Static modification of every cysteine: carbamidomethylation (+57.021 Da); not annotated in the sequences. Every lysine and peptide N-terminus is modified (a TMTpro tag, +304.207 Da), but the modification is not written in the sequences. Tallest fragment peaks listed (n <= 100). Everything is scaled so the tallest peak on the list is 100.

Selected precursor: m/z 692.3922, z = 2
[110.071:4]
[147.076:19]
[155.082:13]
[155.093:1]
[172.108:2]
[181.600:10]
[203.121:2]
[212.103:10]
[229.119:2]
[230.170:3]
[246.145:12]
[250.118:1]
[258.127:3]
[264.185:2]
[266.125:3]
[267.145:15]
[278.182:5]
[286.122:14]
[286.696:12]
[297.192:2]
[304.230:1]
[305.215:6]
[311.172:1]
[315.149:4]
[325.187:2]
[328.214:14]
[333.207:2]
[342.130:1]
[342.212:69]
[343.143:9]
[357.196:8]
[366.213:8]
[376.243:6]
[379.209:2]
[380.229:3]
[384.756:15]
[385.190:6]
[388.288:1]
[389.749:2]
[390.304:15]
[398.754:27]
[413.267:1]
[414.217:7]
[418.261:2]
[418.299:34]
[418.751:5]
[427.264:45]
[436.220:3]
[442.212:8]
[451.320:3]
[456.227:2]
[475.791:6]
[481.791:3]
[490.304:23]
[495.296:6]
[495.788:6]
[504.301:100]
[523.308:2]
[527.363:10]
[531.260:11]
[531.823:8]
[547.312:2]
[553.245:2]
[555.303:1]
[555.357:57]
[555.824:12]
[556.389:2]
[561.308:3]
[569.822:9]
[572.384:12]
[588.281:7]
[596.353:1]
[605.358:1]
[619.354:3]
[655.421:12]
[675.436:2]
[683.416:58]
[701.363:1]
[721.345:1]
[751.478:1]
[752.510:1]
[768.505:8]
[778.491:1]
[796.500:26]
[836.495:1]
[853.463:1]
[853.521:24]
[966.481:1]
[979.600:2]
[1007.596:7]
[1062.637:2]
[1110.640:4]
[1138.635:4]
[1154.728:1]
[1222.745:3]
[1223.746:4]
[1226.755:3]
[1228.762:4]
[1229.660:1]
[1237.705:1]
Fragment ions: y1 +Q 147.076; y2 +V 246.145; y5 +PGM 531.260; y6 +G 588.281; y7 +I 701.363; y9 +HQ 966.481; b1 +I 418.299; b2 +H 555.357; b3 +Q 683.416; b4 +I 796.500; b5 +G 853.521; b5++ 427.264; b6++ +P 475.791; b7 +G 1007.596; b7++ 504.301; b8 +M 1138.635; b8++ 569.822; b9 +V 1237.705; b9++ 619.354; y2-NH3 229.119; b4-H2O 778.491; b5-NH3 836.495; b5-H2O++ 418.261; b5-NH3++ 418.751; b7-H2O++ 495.296; b7-NH3++ 495.788; b8-NH3++ 561.308; a1 390.304; a2 527.363; a3 655.421; a4 768.505; a7 979.600; a8 1110.640; int. GP 155.082; int. GPG 212.103; int. HQ 266.125; int. PGM 286.122; int. IGPG 325.187; int. GPGM 343.143; int. HQI 379.209; int. PGMV 385.190; immonium H 110.071; intact tag 305.215
Best hit: IHQIGPGMVQ
Assignment confidence: confident
Intensity explained: 63%; Bond coverage: 9 of 9; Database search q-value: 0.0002; From protein: DnaJ homolog subfamily A member 1 (Dnaja1, P63037); Taxon: Mus musculus; Precursor neutral mass: 1382.770 Da; Stretches of unproven order: none

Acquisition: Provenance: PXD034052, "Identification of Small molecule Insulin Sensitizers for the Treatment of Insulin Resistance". Sampled organism(s): Mus musculus. Conditions of this sample: multiplex: pooled TMTpro-16plex channels of mixed experimental conditions. Enzymatic digestion was performed using trypsin. MS2 spectra: HCD, acquired on Orbitrap Eclipse.